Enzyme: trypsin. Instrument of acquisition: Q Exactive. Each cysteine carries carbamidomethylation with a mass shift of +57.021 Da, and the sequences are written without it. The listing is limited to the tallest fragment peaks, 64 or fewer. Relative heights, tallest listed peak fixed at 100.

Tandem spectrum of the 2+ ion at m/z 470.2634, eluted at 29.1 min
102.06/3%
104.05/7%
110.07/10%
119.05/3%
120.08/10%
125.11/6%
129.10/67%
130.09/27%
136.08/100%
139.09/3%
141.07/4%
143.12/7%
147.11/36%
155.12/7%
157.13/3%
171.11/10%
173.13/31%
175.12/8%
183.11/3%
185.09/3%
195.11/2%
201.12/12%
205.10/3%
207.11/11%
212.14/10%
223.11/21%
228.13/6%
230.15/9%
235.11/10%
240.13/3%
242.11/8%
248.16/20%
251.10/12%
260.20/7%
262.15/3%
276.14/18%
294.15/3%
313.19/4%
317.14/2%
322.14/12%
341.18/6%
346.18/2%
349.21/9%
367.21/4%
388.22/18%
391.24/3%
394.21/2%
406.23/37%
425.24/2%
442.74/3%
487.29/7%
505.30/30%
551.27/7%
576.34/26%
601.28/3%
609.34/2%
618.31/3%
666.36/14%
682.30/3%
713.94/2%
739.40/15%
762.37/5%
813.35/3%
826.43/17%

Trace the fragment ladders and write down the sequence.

With a charge of 2+, the precursor at m/z 470.2634 amounts to 938.512 Da as a neutral molecule.

y series, C-terminal end first, starting from the mass of water plus a proton (19.018):
y1 147.11: +128.09 = K
y2 248.16: +101.05 = T
y3 349.21: +101.05 = T
y4 406.23: +57.02 = G
y5 505.30: +99.07 = V
y6 576.34: +71.04 = A
y7 739.40: +163.06 = Y
y8 826.43: +87.03 = S
Delta (MH+ - last y): 113.09 = L/I

Peptide matched to the spectrum: LSYAVGTTK, computed mass 938.507 Da. The ladders do not distinguish L from I.

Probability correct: 0.99
Identified fragments:
- 129.10: y(1)-18
- 130.09: y(1)-17
- 136.08: Y immonium
- 143.12: int. AV-28
- 147.11: y(1)
- 171.11: int. AV
- 173.13: a(2)
- 183.11: b(2)-18
- 201.12: b(2)
- 207.11: int. YA-28
- 223.11: int. SY-28
- 228.13: int. AVG
- 230.15: y(2)-18
- 235.11: int. YA
- 248.16: y(2)
- 251.10: int. SY
- 322.14: int. SYA
- 346.18: b(3)-18
- 349.21: y(3)
- 388.22: y(4)-18
- 406.23: y(4)
- 487.29: y(5)-18
- 505.30: y(5)
- 576.34: y(6)
- 739.40: y(7)
- 826.43: y(8)
Probably co-isolated: M(ox)KGFAMIK, 2+, precursor 471.25. Ions: y(2) 260.20, b(2) 276.14, y(3) 391.24, b(5) 551.27, y(5) 609.34, y(6) 666.36, b(6) 682.30